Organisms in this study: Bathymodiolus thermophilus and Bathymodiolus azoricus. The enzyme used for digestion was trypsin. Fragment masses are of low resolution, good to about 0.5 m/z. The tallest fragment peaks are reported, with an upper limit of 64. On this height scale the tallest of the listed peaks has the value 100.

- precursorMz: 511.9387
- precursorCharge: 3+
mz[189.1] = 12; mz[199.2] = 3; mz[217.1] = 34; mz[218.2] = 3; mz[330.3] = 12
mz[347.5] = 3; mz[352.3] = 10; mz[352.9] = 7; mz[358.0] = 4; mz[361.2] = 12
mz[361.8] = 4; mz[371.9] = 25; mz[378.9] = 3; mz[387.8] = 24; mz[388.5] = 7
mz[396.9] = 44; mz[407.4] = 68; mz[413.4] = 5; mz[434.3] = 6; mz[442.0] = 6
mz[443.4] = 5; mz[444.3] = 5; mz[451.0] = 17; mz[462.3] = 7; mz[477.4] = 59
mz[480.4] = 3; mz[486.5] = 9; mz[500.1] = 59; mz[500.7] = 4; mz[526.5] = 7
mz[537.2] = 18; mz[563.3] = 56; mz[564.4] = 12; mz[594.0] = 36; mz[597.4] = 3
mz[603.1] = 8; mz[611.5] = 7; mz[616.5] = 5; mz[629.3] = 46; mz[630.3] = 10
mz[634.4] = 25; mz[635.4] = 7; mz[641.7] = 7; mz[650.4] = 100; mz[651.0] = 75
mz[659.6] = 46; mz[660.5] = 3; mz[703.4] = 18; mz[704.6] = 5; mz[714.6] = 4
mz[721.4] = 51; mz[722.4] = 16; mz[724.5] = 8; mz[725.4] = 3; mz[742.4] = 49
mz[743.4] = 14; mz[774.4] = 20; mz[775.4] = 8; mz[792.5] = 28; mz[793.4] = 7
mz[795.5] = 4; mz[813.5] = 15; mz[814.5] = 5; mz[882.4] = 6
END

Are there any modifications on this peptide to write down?
No, nothing to report.

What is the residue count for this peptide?
It has 15 residues.

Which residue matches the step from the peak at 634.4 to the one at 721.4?
Here the gap is 87.0, a match for serine (S) with its residue mass of 87.0.

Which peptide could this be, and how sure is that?
* SELIDAIASATDLSK	99%

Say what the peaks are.
462.3 y4; 563.3 y5; 634.4 y6; 721.4 y7; 361.2 y7 2+; 792.5 y8; 396.9 y8 2+; 603.1 y12 2+; 659.6 y13 2+; 217.1 b2; 443.4 b4; 629.3 b6; 742.4 b7; 371.9 b7 2+; 813.5 b8; 407.4 b8 2+; 451.0 b9 2+; 486.5 b10 2+; 651.0 b13 2+; 352.3 y7-H2O 2+; 774.4 y8-H2O; 387.8 y8-H2O 2+; 199.2 b2-H2O; 795.5 b8-H2O; 477.4 b10-H2O 2+; 189.1 a2; 330.3 b3 or y3-NH3; 537.2 b11 2+ or y11-H2O 2+; 564.4 y5 M+1; 630.3 b6 M+1; 635.4 y6 M+1; 722.4 y7 M+1; 743.4 b7 M+1; 775.4 y8-H2O M+1; 793.4 y8 M+1; 814.5 b8 M+1

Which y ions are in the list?
y4, y5, y6, y7, y8, y12 and y13.

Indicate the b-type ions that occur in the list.
b2, b4, b6, b7, b8, b9, b10 and b13.

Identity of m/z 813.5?
The peak at m/z 813.5 is b8: the first 8 residues (SELIDAIA), charge 1+.